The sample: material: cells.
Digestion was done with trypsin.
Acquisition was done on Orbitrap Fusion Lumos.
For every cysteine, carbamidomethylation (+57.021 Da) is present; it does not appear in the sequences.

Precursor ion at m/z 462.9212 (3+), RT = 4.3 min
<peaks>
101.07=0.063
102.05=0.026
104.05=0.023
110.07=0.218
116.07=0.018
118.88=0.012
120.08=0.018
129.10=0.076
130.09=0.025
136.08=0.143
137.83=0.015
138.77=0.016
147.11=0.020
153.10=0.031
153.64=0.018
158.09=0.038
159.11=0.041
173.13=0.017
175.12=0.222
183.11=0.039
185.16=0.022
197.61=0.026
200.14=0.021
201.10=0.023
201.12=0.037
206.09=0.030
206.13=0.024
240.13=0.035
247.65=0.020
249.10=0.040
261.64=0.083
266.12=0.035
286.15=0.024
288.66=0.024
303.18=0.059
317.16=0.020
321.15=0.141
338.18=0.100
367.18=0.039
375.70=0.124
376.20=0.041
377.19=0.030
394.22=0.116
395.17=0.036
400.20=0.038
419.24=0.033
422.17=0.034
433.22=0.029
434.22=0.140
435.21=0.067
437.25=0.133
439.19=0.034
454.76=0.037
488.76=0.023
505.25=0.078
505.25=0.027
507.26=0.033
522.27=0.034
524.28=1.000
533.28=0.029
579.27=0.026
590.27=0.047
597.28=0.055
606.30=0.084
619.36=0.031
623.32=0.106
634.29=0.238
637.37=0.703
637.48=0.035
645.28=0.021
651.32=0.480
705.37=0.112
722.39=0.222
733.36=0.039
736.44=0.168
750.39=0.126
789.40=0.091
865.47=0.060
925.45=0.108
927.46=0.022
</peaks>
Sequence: KQHQEVISVYR
Confidence in the match: 0.99
Could also be: none close
Elemental formula: C61H99N19O18 | Calculated mass: 1385.7415 Da | Explained intensity: 75% | Bonds covered: 8 of 10 | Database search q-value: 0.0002 | Precursor neutral mass: 1385.742 Da | Order taken from the database: K1-H3
Labelled peaks: 101.07 [Imm-Q], 102.05 [Imm-E], 110.07 [Imm-H], 120.08 [b2-H2O++], 136.08 [Imm-Y], 158.09 [y1-NH3], 173.13 [IS-CO internal], 175.12 [y1], 183.11 [IS-H2O internal], 197.61 [b3++], 201.12 [IS internal], 240.13 [b2-NH3], 261.64 [b4++], 266.12 [QH internal], 317.16 [b5-H2O++], 321.15 [y2-NH3], 338.18 [y2], 367.18 [b6-NH3++], 375.70 [b6++], 376.20 [b3-H2O], 377.19 [b3-NH3], 394.22 [b3], 395.17 [HQE internal], 419.24 [y3-H2O], 437.25 [y3], 488.76 [y8-NH3++], 505.25 [b4-NH3], 507.26 [y4-NH3], 522.27 [b4], 524.28 [y4], 619.36 [y5-H2O], 623.32 [a5], 634.29 [b5-NH3], 637.37 [y5], 651.32 [b5], 722.39 [a6], 733.36 [b6-NH3], 736.44 [y6], 750.39 [b6], 865.47 [y7]